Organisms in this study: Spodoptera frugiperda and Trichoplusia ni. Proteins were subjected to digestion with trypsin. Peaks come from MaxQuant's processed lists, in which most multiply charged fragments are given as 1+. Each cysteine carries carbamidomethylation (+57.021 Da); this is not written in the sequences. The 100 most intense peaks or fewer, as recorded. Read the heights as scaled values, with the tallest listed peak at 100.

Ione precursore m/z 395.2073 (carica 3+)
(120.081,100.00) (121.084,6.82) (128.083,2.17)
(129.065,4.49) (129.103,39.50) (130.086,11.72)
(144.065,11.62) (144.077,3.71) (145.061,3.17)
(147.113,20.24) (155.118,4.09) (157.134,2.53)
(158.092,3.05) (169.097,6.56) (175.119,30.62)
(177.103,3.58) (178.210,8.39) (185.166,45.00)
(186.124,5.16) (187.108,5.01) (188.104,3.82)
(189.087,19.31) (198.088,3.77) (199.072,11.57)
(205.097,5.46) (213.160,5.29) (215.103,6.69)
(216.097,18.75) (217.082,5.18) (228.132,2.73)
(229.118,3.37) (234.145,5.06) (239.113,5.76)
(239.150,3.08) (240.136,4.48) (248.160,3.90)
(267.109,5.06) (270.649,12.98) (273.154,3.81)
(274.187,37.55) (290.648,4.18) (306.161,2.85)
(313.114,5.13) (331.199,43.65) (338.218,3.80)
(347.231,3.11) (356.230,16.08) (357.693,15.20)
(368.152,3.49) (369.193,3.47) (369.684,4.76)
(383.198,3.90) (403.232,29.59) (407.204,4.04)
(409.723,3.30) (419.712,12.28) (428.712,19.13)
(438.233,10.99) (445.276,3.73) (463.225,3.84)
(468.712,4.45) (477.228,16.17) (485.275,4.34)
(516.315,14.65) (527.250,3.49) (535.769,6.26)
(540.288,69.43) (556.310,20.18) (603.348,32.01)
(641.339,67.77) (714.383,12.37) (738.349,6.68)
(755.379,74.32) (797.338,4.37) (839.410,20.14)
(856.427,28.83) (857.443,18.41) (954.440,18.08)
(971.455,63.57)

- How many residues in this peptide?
  The peptide has 10 residues.

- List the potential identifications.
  {"IVDTNTHEVR": 0.99}

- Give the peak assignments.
  y(1) = 175.12, y(2) = 274.19, y(3) = 403.23, y(4) = 540.29, y(4)^2+ = 270.65, y(5) = 641.34, y(6) = 755.38, y(7) = 856.43, y(7)^2+ = 428.71, y(8) = 971.46, y(9)^2+ = 535.77, b(2) = 213.16, y(1)-17 = 158.09, y(6)-17 = 738.35, y(6)-18^2+ = 369.19, y(6)-17^2+ = 369.68, y(7)-17 = 839.41, y(7)-18^2+ = 419.71, y(8)-17 = 954.44, y(8)-18^2+ = 477.23, y(9)-17^2+ = 527.25, a(2) = 185.17, int VD-28 = 187.11, int TN-28 = 188.10, int DT-28 = 189.09, int TN-18 = 198.09, int DT-18 = 199.07, int VD = 215.10, int TN = 216.10, int DT = 217.08, int EV = 229.12, int TH = 239.11, int HE = 267.11